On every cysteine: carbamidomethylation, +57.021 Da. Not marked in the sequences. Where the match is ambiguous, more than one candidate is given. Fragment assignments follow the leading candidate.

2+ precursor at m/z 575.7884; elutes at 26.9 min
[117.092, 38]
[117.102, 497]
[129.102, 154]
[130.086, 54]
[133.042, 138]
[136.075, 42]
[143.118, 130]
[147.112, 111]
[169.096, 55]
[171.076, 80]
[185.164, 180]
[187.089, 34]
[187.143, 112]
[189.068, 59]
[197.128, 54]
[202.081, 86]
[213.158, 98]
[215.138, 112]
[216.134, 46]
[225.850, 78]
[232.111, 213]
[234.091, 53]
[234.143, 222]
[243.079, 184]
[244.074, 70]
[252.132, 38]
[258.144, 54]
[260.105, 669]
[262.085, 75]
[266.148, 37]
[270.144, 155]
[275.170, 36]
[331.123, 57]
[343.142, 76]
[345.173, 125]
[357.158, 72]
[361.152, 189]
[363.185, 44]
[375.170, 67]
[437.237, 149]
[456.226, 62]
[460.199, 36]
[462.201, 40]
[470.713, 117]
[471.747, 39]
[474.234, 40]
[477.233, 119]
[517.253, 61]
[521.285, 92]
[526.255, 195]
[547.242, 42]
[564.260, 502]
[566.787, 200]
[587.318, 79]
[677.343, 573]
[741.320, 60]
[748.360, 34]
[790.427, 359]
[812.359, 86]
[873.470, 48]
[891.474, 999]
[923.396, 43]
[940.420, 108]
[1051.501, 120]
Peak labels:
mz,ion
147.112,y1 +K
234.143,y2 +S
363.185,y3 +E
477.233,y4 +N
564.260,y5 +S
677.343,y6 +L
790.427,y7 +L
891.474,y8 +T
1051.501,y9 +C
526.255,y9^2
260.105,b2 +VC
361.152,b3 +T
474.234,b4 +L
587.318,b5 +L
129.102,y1-18
130.086,y1-17
216.134,y2-18
345.173,y3-18
460.199,y4-17
873.470,y8-18
437.237,y8-18^2
517.253,y9-18^2
343.142,b3-18
456.226,b4-18
232.111,a2
566.787,precursor-18^2
187.143,internal-TL-28
197.128,internal-TL-18
202.081,internal-SN
215.138,internal-TL
234.091,internal-CT-28
244.074,internal-CT-18
262.085,internal-CT
331.123,internal-SNE
357.158,internal-CTL-18
375.170,internal-CTL
133.042,imm(C(cam))
Likeliest peptide: VCTLLSNESK [secure]
Modified residues: only the fixed ones
Error: -6.7 ppm
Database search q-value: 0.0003
Protein match: AT-rich interactive domain-containing protein 2 (ARID2, Q68CP9)
Location: 179-188
Organism: Homo sapiens
Measured neutral mass: 1149.562 Da
Specificity: one end was not made by the enzyme
Order not fixed by the main ion series: none

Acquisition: The sample originates from Homo sapiens. Sample conditions: strain: Expi293F; material: purified recombinant PBAF complex bound to acetylated nucleosome; treatment: DSS cross-linking with ADP-BeF3. The peptides result from digestion with trypsin. The spectra come from Q Exactive, and fragmentation was by HCD.